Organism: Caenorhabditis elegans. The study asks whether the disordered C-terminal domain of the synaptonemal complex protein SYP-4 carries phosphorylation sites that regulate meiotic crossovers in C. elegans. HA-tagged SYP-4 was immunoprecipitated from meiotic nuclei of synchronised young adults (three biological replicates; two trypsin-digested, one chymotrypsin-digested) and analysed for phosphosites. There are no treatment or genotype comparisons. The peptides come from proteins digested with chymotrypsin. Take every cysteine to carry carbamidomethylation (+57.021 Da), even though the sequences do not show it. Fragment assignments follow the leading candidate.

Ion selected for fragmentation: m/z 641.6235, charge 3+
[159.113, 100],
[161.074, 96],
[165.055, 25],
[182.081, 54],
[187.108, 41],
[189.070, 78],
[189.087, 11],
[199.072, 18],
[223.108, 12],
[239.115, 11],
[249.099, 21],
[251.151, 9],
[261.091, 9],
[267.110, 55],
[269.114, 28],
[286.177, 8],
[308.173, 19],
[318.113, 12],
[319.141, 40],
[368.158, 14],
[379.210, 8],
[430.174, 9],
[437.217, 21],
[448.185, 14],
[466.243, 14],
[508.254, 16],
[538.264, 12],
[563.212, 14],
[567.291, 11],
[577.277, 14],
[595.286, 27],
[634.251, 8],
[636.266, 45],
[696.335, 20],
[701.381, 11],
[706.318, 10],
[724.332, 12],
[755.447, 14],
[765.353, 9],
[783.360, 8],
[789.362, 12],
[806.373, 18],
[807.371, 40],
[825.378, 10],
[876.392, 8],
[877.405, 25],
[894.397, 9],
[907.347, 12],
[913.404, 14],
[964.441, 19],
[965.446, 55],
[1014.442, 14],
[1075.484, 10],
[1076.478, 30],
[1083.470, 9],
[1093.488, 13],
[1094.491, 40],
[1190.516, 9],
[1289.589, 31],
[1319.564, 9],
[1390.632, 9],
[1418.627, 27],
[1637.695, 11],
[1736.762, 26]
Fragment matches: 182.081: y1 +Y; 319.141: y2 +H; 448.185: y3 +E; 563.212: y4 +D; 634.251: y5 +A; 907.347: y8 +GSE; 1637.695: y14; 1736.762: y15 +V; 187.108: b2 +SV; 286.177: b3 +V; 755.447: b7; 430.174: y3-H2O; 159.113: a2
Assignment: SVVIREACTGSEADEHY
Confidence in the match: near certain, 99%
Mods: only the fixed ones
Elemental formula: C79H123N23O31S
Monoisotopic mass: 1921.8476 Da
Error: +0.6 ppm
Matched intensity: 25%
Backbone bonds with an ion: 9 of 16
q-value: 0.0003
Protein: IgGFc-binding protein-like (CELE_T01D3.6, G5EDT4)
Neutral mass: 1921.849 Da
Residues whose order the peaks leave open: S1-V2, I4-A7, C8-T9, G10-E12